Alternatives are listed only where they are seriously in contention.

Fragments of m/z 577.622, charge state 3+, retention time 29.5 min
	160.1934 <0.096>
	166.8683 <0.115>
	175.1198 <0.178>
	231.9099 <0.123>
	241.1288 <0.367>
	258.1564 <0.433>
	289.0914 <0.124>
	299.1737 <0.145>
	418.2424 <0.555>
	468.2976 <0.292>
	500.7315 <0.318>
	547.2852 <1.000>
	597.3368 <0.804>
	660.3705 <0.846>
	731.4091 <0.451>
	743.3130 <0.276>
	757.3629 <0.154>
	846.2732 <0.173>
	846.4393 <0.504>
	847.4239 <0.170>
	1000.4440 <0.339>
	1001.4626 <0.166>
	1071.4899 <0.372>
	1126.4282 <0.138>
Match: TRPLEC(+57.02)QDALETAAR
Conf.: very high
Calculated monoisotopic mass: 1729.8417 Da
Share of listed intensity explained: 83%
Backbone bonds with an ion: 10 of 14
Protein: ATP-binding cassette sub-family C member 5 (ABCC5, O15440)
Location: 41-55
Order taken from the database: T1-R2, P3-L4, T12-A14
Peak assignments:
* 175.1198 = y1
* 241.1288 = b2-17
* 258.1564 = b2
* 299.1737 = b5^2
* 418.2424 = y4
* 468.2976 = b4
* 500.7315 = b8^2
* 547.2852 = y5
* 597.3368 = b5
* 660.3705 = y6
* 731.4091 = y7
* 757.3629 = b6
* 846.4393 = y8
* 1000.4440 = b8
* 1071.4899 = b9

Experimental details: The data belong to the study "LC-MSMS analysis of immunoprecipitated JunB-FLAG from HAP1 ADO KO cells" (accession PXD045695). Sample: Homo sapiens. Sample details: strain: HAP1; material: cells; genotype: ADO knockout, transfected with JUNB-FLAG plasmid; health: chronic myelogenous leukemia derived cell line; treatment: non-targeting control siRNA; dose: 25 nM siRNA; medium: IMDM; extract: JUNB-FLAG immunoprecipitation (Flag-Trap), Arg-C digest. Data were collected with HCD fragmentation on Orbitrap Eclipse.